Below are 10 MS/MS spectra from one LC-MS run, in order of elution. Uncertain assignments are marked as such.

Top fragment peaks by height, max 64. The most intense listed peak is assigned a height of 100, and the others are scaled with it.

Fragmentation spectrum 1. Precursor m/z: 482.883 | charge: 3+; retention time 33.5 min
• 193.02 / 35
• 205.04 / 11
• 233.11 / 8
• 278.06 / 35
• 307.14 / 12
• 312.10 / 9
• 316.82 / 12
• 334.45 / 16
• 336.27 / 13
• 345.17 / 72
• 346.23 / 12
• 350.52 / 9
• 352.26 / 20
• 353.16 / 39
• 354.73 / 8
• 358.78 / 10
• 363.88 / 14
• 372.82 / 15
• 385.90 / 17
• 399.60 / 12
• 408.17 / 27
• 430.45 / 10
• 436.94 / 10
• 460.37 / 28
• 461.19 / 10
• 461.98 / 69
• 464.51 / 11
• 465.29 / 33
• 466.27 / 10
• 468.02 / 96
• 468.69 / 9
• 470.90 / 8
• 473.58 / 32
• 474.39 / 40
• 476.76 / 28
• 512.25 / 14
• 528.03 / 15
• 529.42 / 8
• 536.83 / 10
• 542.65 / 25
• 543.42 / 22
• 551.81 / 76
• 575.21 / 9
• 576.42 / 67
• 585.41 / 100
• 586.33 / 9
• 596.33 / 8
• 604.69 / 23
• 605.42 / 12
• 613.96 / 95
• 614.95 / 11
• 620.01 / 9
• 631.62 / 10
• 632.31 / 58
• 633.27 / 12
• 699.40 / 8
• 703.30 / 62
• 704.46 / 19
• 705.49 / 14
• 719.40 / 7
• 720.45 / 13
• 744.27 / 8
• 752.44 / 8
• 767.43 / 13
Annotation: 585.41 y11^2 | 468.02 y9^2 | 613.96 y12^2 | 551.81 b10^2 | 345.17 y3 | 703.30 y7 | 632.31 y6 | 278.06 b2 | 193.02 a1 | 460.37 y4 | 408.17 b7^2 | 352.26 y7^2 | 704.46 y7 isotope | 372.82 b6^2 | 512.25 b4 | 633.27 y6 isotope | 307.14 b5^2 | 316.82 y6^2 | 536.83 y10^2 | 461.19 y4 isotope | 436.94 b8^2 | 575.21 y5 | 744.27 b6
Candidate peptides:
1. (+57.02)-YGPHTMAGDDPTK	0.65

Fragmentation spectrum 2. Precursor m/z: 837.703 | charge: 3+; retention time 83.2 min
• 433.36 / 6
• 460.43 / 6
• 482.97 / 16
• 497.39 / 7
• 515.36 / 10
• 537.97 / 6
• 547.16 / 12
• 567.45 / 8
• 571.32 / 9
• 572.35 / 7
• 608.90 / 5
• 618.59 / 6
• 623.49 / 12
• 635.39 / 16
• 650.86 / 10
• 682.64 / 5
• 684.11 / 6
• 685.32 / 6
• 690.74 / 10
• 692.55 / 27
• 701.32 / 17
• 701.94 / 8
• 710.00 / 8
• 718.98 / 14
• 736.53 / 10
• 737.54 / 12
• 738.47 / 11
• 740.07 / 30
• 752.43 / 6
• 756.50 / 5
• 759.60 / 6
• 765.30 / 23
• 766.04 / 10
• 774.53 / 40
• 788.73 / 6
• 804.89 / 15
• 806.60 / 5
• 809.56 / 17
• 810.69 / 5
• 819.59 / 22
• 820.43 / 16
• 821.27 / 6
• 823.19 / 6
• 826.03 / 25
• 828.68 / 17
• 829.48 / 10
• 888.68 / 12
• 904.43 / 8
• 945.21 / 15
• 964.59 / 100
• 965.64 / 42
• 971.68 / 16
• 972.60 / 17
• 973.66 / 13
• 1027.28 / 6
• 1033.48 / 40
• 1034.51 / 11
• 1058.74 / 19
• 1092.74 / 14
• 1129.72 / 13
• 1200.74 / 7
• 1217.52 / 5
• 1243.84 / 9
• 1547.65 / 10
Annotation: 964.59 y8 | 965.64 y8 isotope | 774.53 b13^2 | 1033.48 b8 | 740.07 y13^2 | 701.32 b12-H2O^2 | 482.97 y8^2 | 945.21 b16^2 | 1092.74 y9 | 623.49 y5 | 547.16 y9^2 | 888.68 b15^2 | 1034.51 b8 isotope | 650.86 b11-H2O^2 | 736.53 y6 | 1547.65 b13 | 904.43 b7 | 460.43 y4 | 823.19 b14^2 | 1217.52 b10 | 682.64 y12-H2O^2
Candidate peptides:
1. (+57.02)-YGHNEMDEPSTTQPMLYDAVR	0.15
2. YGH(+57.02)NEMDEPSTTQPMLYDAVR	0.10

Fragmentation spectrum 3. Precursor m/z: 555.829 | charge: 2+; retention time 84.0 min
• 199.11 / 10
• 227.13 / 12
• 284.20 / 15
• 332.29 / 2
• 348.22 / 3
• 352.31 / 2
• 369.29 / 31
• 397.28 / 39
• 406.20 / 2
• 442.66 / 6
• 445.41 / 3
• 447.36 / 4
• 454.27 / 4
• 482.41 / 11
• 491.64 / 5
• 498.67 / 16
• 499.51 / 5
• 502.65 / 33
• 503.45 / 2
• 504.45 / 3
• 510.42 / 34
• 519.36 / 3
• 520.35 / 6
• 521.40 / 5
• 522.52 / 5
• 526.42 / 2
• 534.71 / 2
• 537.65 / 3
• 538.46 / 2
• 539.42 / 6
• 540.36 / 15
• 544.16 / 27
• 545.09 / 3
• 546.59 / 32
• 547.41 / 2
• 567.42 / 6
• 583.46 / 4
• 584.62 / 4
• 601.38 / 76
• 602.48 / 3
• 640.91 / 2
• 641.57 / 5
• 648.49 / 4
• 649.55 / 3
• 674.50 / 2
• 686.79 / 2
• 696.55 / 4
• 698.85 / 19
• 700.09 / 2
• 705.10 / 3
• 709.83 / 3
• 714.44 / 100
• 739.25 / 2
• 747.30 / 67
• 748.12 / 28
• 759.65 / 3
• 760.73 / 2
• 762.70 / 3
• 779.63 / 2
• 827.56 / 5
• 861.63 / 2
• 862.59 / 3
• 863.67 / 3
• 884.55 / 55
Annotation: 714.44 y8 | 601.38 y7 | 884.55 y10 | 397.28 b4 | 510.42 b5 | 546.59 precursor-H2O^2 | 369.29 a4 | 544.16 y6 | 284.20 b3 | 227.13 b2 | 482.41 a5 | 199.11 a2 | 539.42 a6 | 567.42 b6 | 827.56 y9 | 447.36 y5 | 602.48 y7 isotope | 545.09 y6 isotope | 779.63 b8 | 332.29 y4
Candidate peptides:
1. LIGIIGPN(+0.98)GAGK	0.98

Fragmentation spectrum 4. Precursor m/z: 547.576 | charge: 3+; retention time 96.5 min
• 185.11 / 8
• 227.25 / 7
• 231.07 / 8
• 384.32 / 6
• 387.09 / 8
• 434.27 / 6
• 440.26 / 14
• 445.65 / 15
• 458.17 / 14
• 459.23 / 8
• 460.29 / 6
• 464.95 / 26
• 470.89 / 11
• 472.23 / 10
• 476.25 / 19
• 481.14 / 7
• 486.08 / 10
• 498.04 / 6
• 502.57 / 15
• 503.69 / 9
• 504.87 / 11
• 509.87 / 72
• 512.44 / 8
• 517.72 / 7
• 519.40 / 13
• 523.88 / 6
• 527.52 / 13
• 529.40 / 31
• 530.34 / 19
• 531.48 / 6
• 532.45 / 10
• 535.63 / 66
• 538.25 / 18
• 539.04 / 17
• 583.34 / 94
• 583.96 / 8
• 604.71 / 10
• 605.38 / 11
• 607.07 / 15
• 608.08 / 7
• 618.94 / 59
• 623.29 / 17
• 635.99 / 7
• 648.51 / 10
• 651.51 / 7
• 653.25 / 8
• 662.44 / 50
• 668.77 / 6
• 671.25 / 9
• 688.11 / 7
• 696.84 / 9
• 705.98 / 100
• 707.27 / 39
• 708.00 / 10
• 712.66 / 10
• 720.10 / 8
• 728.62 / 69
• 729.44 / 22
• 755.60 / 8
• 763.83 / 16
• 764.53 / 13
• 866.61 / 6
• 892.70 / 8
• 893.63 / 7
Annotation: 705.98 y13^2 | 509.87 y9^2 | 618.94 y11^2 | 662.44 y12^2 | 476.25 b5 | 623.29 b6 | 763.83 y14^2 | 445.65 y7^2 | 458.17 b5-H2O or b9^2 | 387.09 b4-H2O | 231.07 b2 | 481.14 y8^2
Candidate peptides:
1. DDSSAFGAYLHM(+57.02)GGR	0.25
2. DDSSAFGAYLH(+57.02)MGGR	0.20

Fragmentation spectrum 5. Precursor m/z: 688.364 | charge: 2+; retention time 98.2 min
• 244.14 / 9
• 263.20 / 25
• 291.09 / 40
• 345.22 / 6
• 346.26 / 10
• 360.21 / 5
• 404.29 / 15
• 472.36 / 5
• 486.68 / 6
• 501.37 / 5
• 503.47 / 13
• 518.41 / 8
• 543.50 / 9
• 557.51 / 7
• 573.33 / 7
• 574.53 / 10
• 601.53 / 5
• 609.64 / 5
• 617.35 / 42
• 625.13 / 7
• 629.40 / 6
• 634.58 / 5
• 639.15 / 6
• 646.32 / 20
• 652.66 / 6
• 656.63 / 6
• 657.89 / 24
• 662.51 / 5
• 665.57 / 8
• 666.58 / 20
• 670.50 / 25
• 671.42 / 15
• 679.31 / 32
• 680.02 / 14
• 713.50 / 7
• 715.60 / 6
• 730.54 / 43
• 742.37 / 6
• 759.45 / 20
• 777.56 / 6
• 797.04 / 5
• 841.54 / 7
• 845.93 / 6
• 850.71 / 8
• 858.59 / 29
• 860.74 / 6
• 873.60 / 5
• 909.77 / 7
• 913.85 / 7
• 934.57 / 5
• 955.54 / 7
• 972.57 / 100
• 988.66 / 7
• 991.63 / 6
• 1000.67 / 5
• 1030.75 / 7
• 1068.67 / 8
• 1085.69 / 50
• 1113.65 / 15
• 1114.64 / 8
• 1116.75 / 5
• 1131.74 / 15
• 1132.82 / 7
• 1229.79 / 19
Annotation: 972.57 y8 | 1085.69 y9 | 730.54 y6 | 617.35 y5 | 291.09 b2 | 679.31 precursor-H2O^2 | 858.59 y7 | 263.20 a2 | 759.45 b6 | 646.32 b5 | 1229.79 b10 | 404.29 b3 | 503.47 y4 | 543.50 y9^2 | 1068.67 y9-NH3 | 518.41 b4 | 713.50 y6-NH3 | 955.54 y8-NH3 | 988.66 b8 | 841.54 y7-NH3 | 742.37 b6-NH3 | 629.40 b5-NH3 | 1116.75 b9 | 873.60 b7 | 501.37 b4-NH3
Candidate peptides:
1. (+26.02)-TYINQLNDQIK	0.65

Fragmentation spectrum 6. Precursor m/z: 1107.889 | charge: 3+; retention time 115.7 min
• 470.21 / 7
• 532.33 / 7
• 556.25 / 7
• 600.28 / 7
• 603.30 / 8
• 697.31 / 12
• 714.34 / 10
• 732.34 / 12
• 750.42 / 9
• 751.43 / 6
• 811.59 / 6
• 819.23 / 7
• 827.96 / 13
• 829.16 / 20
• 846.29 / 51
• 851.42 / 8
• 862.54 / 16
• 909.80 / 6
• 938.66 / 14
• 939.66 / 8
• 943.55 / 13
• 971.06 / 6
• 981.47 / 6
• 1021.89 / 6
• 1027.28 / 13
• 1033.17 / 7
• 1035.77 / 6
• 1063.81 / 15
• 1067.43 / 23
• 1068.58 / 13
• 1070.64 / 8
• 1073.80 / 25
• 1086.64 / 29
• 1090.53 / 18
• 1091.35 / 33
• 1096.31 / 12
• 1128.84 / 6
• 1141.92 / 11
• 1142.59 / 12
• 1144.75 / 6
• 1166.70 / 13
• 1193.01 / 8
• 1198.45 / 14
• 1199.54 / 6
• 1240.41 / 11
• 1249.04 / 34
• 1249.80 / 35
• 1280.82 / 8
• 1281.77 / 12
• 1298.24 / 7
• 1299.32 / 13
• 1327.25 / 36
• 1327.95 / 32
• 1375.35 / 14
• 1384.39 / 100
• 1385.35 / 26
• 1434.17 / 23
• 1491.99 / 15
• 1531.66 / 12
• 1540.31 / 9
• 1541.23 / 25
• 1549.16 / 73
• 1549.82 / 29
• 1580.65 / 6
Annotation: 1249.04 y25^2 | 1067.43 y11 | 1198.45 b12 or y24^2 | 1068.58 y11 isotope | 1027.28 y20^2 | 1166.70 y12 | 732.34 y8-H2O | 697.31 y14^2 | 1141.92 y23^2 | 750.42 y8 | 851.42 y9 | 1193.01 b23^2 | 819.23 y16^2 | 556.25 b5 | 1298.24 y26^2 | 1021.89 b20^2
Candidate peptides:
1. IIDDVNGVTLASASTLDKDLNVESTGDTSAATK	0.90

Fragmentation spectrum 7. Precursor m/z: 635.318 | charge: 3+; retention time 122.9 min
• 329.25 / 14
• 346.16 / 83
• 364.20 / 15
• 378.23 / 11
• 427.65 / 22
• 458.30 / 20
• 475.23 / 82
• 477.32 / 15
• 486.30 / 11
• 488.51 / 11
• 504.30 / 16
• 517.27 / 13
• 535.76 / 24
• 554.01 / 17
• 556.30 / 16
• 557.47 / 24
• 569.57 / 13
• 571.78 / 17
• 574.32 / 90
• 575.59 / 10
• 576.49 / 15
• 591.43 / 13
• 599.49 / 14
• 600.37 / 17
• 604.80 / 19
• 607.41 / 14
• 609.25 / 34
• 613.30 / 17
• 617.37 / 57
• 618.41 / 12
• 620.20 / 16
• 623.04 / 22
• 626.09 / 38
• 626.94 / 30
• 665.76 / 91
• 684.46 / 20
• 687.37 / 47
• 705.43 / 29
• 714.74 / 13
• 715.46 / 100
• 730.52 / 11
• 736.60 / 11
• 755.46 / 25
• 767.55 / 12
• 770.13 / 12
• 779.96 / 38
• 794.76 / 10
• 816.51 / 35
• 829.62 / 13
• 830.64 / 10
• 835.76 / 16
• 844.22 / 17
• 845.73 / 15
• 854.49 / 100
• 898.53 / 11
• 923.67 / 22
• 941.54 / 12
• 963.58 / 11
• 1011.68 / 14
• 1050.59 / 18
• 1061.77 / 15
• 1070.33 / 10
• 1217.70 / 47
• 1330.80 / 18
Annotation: 715.46 b13^2 | 854.49 b8 | 665.76 b12^2 | 574.32 y5 | 346.16 y3 | 475.23 y4 | 1217.70 b11 | 687.37 y6 | 779.96 b14^2 | 816.51 y7 | 609.25 b11^2 | 755.46 b7 | 427.65 b8^2 | 458.30 y4-NH3 | 684.46 b6 | 1330.80 b12 | 1050.59 y9 | 600.37 b11-H2O^2 | 556.30 b5 | 329.25 y3-NH3 | 941.54 b9 | 963.58 y8 | 575.59 y10^2
Candidate peptides:
1. (+26.02)-TLEEGQAVSFEIVEGNR	0.80

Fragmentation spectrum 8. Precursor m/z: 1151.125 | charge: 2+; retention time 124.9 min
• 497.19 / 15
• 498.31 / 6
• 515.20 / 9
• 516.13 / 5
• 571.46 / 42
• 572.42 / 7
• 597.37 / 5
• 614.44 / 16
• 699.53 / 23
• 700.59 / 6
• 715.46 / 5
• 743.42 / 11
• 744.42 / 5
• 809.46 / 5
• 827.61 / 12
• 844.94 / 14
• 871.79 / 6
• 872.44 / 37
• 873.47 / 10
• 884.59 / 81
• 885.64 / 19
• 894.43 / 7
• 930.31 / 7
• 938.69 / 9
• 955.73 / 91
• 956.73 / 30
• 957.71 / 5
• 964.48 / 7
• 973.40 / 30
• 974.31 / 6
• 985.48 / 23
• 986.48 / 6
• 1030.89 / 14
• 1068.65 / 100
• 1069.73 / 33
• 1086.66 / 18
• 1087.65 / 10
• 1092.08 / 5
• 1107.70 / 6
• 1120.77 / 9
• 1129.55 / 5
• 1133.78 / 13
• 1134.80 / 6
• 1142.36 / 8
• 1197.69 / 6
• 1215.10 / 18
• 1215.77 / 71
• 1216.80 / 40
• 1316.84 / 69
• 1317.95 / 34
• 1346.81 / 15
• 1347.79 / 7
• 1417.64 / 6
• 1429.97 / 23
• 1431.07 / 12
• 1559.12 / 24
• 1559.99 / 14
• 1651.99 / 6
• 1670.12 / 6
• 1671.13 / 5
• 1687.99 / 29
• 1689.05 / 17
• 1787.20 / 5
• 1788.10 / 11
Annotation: 1068.65 y10 | 955.73 y9 | 884.59 y8 | 1215.77 y11 | 1316.84 y12 | 571.46 y5 | 1216.80 y11 isotope | 872.44 b8 | 1317.95 y12 isotope | 1069.73 y10 isotope | 973.40 y18^2 | 956.73 y9 isotope | 1687.99 y15 | 1559.12 y14 | 1429.97 y13 | 985.48 b9 | 699.53 y6 | 885.64 y8 isotope | 1086.66 b10 | 1689.05 y15 isotope | 614.44 b6 | 497.19 b5-H2O | 1346.81 b12 | 1030.89 y19^2 | 1559.99 y14 isotope | 1431.07 y13 isotope | 827.61 y7 | 743.42 b7 | 1087.65 b10 isotope | 873.47 b8 isotope | 938.69 y9-NH3 | 515.20 b5 | 1142.36 precursor-H2O^2 | 1347.79 b12 isotope | 572.42 y5 isotope | 700.59 y6 isotope | 1670.12 y15-H2O | 986.48 b9 isotope | 1197.69 y11-H2O | 1671.13 y15-H2O isotope | 744.42 b7 isotope | 597.37 b6-NH3 | 1787.20 y16
Candidate peptides:
1. (+57.02)-AIDSAVEELTFIAGQKPVVTR	0.70

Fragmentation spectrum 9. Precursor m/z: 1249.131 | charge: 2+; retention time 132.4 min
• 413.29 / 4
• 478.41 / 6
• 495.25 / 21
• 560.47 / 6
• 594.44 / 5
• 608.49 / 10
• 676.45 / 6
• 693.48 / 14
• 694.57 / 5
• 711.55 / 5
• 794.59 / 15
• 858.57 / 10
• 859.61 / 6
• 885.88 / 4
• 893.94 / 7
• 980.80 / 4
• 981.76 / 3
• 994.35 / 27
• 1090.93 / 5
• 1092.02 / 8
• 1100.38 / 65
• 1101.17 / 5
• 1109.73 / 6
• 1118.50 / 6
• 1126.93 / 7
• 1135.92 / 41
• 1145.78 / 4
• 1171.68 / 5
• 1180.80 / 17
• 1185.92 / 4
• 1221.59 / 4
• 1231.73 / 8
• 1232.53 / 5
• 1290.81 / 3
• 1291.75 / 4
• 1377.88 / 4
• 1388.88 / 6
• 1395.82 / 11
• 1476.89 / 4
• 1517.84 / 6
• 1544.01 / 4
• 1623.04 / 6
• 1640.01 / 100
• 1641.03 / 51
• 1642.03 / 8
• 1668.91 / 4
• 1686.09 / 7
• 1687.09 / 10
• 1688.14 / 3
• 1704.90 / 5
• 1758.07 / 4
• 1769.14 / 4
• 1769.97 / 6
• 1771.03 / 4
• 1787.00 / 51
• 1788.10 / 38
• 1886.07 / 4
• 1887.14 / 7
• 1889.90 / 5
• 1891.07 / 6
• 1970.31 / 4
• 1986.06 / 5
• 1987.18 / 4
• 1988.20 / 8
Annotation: 1640.01 y14 | 1100.38 y19^2 | 1641.03 y14 isotope | 1787.00 y15 | 1135.92 y20^2 | 1788.10 y15 isotope | 994.35 y17^2 | 495.25 y4 | 1180.80 y10 | 794.59 y6 | 693.48 b7-H2O | 1395.82 y12 | 858.57 b8 | 608.49 y5 | 1686.09 b16-H2O | 1769.97 y15-NH3 | 1517.84 b14 | 1388.88 b13 | 478.41 y4-NH3 | 859.61 b8 isotope | 1109.73 y9 | 1891.07 b17 isotope | 694.57 b7-H2O isotope | 1171.68 b11-H2O | 711.55 b7 | 594.44 b6-H2O | 1986.06 b18-NH3 | 1889.90 b17 | 1291.75 y11-NH3 | 1771.03 y15-NH3 isotope | 980.80 y8 | 1769.14 y15-H2O | 1377.88 y12-H2O | 1886.07 y16 | 1290.81 y11-H2O | 981.76 y8 isotope
Candidate peptides:
1. (+57.02)-VAAPDTVFPFSQAESVWLPNHK	0.60

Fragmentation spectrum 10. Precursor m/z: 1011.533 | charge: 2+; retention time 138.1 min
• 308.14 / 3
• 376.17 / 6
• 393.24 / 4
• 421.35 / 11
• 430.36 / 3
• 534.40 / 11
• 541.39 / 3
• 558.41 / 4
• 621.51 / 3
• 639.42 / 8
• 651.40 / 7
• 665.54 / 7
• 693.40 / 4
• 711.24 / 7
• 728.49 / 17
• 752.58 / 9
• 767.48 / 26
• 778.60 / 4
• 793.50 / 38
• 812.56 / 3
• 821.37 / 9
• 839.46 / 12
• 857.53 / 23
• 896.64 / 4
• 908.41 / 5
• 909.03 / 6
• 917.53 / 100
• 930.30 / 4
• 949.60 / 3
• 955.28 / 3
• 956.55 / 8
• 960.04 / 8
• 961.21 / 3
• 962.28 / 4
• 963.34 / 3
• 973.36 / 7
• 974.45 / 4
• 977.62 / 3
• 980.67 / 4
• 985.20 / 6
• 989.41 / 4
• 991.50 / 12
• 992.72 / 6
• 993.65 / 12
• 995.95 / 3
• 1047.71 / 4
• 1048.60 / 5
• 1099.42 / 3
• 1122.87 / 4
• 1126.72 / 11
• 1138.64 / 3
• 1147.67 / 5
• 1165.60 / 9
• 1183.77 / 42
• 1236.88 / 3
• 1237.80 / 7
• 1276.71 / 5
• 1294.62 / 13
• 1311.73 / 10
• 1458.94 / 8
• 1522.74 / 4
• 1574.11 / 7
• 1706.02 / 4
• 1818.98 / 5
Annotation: none made
Candidate peptides: unidentified

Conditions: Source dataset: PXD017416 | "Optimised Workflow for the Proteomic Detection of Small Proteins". Sample organism: Bacillus subtilis subsp. subtilis str. 168. Cells sonicated; optional small-protein enrichment on 8.5 nm pore styrene-divinylbenzene resin; TCEP/iodoacetamide; digestion with trypsin, Lys-C or Arg-C (RapiGest in main experiment); C18 tips; nanoLC C18 20 cm; top20 CID on Orbitrap Elite or top10 HCD on Q Exactive. Sample details: strain: 168 trp+; material: cells; extract: trypsin digest; method: LTQ Orbitrap Elite, CID. Cleaved with trypsin. MS/MS fragmentation: CID. Expect fragment mass errors of up to 0.5 m/z.